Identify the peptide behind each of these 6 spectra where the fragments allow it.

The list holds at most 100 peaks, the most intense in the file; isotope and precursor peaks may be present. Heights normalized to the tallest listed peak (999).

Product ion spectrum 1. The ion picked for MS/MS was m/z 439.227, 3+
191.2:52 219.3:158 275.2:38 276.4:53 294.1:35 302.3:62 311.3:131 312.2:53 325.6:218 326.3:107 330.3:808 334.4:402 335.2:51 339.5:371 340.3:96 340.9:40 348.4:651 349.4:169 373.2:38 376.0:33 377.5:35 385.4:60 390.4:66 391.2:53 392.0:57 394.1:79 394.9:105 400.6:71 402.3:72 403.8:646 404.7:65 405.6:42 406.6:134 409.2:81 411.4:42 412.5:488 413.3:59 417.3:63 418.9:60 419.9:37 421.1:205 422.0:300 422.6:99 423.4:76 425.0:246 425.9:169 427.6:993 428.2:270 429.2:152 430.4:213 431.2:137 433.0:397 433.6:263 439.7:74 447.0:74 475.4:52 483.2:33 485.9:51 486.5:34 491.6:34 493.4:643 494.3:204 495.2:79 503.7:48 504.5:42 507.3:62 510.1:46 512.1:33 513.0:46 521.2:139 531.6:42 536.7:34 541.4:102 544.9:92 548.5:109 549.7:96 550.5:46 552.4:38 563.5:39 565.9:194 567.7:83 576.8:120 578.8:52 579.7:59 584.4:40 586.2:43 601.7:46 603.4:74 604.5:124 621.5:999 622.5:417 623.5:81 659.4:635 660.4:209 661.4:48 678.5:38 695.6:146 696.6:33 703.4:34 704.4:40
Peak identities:
m/z 311.3: y6++
m/z 348.4: b6++
m/z 412.5: b7++
m/z 428.2: y8++
m/z 493.4: y5
m/z 494.3: y5 isotope
m/z 521.2: y10++
m/z 621.5: y6
m/z 622.5: y6 isotope
Possible peptides:
1) FKGQSFQSSTAK, probability 0.45

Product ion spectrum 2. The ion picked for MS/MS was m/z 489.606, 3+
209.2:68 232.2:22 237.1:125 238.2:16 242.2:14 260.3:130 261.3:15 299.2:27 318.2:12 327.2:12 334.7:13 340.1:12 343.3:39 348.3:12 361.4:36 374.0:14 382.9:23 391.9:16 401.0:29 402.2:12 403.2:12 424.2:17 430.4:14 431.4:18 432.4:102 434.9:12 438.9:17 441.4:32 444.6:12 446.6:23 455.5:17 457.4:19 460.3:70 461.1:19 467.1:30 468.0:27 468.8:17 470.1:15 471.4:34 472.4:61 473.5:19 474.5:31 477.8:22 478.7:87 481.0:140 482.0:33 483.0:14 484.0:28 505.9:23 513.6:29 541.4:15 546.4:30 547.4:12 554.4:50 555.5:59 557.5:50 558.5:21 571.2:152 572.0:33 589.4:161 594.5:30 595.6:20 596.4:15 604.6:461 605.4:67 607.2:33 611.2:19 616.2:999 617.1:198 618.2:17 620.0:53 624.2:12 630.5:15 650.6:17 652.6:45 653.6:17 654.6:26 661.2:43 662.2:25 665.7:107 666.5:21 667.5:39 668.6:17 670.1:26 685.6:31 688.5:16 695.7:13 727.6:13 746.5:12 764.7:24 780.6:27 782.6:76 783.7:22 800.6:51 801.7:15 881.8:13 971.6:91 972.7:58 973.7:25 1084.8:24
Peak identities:
m/z 209.2: a2
m/z 237.1: b2
m/z 260.3: y2
m/z 343.3: y6++
m/z 401.0: y7++
m/z 554.4: b5
m/z 557.5: y5
m/z 558.5: y5 isotope
m/z 604.6: b11++
m/z 616.2: y11++
m/z 665.7: y12++
m/z 667.5: b6
m/z 668.6: b6 isotope
m/z 685.6: y6
m/z 800.6: y7
m/z 801.7: y7 isotope
Possible peptides:
1) HVPGYIDKAPELK, probability 0.90
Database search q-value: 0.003
Taxon: Selaginella moellendorffii

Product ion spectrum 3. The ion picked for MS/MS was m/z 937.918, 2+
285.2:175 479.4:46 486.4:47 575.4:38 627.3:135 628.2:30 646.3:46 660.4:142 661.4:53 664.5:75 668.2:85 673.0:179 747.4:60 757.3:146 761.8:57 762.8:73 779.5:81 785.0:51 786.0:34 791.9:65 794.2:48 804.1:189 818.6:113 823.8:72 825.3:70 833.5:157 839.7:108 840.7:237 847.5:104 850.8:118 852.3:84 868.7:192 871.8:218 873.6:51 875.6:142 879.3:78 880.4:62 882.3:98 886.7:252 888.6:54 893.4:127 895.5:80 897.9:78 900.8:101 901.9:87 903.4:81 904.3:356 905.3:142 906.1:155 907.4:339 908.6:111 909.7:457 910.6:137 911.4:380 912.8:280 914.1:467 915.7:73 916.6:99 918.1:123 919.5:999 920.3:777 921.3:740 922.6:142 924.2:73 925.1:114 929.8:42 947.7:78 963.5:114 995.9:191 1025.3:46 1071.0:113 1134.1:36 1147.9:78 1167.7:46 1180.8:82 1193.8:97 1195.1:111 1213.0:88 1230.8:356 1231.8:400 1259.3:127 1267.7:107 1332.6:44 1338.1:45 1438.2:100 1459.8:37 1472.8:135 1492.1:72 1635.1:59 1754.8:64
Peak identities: no ion series assigned
Possible peptides: no reliable match

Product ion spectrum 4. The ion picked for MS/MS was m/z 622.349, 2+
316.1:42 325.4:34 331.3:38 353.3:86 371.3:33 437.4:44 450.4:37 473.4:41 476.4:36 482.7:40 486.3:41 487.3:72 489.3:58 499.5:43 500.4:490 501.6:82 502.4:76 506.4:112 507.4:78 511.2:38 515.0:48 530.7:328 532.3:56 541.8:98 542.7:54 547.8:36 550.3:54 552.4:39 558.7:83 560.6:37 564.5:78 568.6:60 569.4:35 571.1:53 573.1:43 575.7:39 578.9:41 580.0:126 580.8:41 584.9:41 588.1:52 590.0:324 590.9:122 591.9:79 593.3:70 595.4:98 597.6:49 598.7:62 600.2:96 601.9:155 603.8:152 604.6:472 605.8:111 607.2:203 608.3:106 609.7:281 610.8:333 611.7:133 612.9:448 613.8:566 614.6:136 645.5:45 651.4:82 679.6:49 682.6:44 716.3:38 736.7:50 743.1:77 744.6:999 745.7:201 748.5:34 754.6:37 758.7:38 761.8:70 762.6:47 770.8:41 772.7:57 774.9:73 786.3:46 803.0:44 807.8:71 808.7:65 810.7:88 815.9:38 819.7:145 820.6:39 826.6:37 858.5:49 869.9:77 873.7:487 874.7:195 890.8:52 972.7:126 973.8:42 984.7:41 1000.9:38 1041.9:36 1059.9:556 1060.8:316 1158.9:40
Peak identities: no ion series assigned
Possible peptides: no confident match

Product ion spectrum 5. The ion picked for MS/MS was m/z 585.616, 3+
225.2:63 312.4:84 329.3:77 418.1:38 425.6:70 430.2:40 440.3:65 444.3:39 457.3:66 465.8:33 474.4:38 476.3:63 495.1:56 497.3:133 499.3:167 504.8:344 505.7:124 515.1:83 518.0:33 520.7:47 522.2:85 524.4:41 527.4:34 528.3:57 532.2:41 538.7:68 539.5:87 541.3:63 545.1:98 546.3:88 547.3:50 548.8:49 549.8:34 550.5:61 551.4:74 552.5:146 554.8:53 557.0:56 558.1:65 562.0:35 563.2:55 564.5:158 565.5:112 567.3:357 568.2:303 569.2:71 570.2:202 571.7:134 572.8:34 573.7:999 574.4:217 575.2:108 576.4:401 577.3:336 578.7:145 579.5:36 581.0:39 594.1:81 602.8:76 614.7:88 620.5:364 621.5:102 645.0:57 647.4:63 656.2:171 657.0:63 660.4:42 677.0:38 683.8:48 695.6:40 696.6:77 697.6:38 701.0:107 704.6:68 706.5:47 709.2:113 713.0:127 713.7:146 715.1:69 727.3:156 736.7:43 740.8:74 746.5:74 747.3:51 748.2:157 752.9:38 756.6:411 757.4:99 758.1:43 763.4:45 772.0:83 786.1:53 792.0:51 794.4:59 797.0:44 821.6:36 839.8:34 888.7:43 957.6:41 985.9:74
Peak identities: no ion series assigned
Possible peptides: no reliable match

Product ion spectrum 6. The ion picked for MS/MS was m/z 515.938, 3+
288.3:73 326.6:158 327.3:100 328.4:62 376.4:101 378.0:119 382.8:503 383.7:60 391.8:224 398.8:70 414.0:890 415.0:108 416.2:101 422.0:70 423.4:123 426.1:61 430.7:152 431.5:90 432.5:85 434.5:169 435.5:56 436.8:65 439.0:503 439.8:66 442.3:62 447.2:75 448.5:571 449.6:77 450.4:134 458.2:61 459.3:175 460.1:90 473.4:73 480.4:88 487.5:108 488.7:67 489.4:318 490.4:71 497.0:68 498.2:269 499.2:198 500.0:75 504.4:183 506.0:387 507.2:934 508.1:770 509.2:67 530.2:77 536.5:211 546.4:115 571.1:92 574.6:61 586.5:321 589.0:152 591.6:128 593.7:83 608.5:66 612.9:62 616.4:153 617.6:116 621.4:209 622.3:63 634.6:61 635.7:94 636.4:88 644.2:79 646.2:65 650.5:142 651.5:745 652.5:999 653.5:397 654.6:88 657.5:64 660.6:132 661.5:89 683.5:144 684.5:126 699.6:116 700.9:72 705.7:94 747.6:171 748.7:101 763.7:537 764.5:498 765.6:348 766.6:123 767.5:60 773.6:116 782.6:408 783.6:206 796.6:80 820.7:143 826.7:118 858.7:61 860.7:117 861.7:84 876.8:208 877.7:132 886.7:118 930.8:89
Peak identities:
m/z 382.8: y6++
m/z 391.8: b7++
m/z 448.5: b8++
m/z 506.0: b9++
m/z 536.5: y4
m/z 651.5: y5
m/z 683.5: b6
m/z 782.6: b7
m/z 783.6: b7 isotope
Possible peptides:
1) VIHGFEVLDLM[+15.9949]EK, probability 0.50

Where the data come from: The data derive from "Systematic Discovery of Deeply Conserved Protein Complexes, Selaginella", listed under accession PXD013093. This sample is of Selaginella moellendorffii origin. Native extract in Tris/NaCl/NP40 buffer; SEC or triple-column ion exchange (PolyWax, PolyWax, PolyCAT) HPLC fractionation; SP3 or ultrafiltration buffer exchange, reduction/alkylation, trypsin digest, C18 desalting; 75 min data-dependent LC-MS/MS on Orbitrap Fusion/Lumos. Peptides were generated by digestion with trypsin. Note that the instrument was Orbitrap Fusion Lumos. The fragment scans are low resolution (about ±0.5 m/z).